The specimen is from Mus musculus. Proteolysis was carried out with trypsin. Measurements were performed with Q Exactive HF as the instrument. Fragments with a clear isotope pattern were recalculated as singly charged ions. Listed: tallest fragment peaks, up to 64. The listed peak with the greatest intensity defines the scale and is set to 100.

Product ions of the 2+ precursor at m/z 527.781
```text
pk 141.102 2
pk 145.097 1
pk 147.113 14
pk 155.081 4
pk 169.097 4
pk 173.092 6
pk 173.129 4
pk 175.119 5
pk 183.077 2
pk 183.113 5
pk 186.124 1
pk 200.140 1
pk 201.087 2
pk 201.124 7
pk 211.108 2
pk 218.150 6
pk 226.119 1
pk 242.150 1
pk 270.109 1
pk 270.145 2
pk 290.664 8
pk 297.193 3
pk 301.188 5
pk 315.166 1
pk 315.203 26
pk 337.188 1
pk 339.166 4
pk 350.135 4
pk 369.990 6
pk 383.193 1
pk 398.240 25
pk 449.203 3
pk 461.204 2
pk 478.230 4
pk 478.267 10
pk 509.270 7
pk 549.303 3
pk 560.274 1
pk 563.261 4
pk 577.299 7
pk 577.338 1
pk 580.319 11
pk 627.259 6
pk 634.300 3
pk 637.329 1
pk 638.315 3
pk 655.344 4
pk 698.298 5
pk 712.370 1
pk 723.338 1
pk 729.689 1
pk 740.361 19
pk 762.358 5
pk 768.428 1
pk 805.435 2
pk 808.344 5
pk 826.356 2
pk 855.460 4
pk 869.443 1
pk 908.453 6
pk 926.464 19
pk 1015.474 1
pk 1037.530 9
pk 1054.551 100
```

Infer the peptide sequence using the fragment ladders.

Converting the precursor at m/z 527.781 (2+) to neutral mass gives 1053.547 Da.

Here is the y series, read from the C-terminus and starting from water plus a proton (19.018):
y1 147.113: +128.095 = K
y2 218.150: +71.037 = A
y3 315.203: +97.053 = P
y4 478.267: +163.064 = Y
y5 577.338: +99.071 = V
y7 869.443: +292.105 = a gap, perhaps E + Y
y8 926.464: +57.021 = G
Taking the last y ion from MH+ leaves 128.09 = K

b series, read from the N-terminus, beginning at a proton (1.007):
b2 186.124: +185.117 = a gap, perhaps G + K
b3 315.166: +129.042 = E
b4 478.230: +163.064 = Y
b5 577.299: +99.069 = V
b6 740.361: +163.062 = Y
b8 908.453: +168.092 = a gap, perhaps A + P
MH+ less water exceeds the last b ion by 128.09, corresponding to K

Spectrum assigned to KGEYVYPAK (calc. 1053.549 Da).

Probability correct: 99%
Explained peaks:
- 1054.551: parent+
- 315.203: y3+
- 926.464: y8+
- 740.361: b6+
- 147.113: y1+
- 478.267: y4+
- 201.124: y2-NH3+
- 577.299: b5+
- 218.150: y2+
- 908.453: b8+
- 350.135: internal GEY
- 169.097: b2-NH3+
- 478.230: b4+
- 549.303: a5+
- 297.193: y3-H2O+
- 449.203: internal GEYV
- 461.204: b4-NH3+
- 577.338: y5+
- 723.338: b6-NH3+
- 712.370: a6+
- 869.443: y7+
- 186.124: b2+
- 200.140: y2-H2O+
- 315.166: b3+
- 560.274: b5-NH3+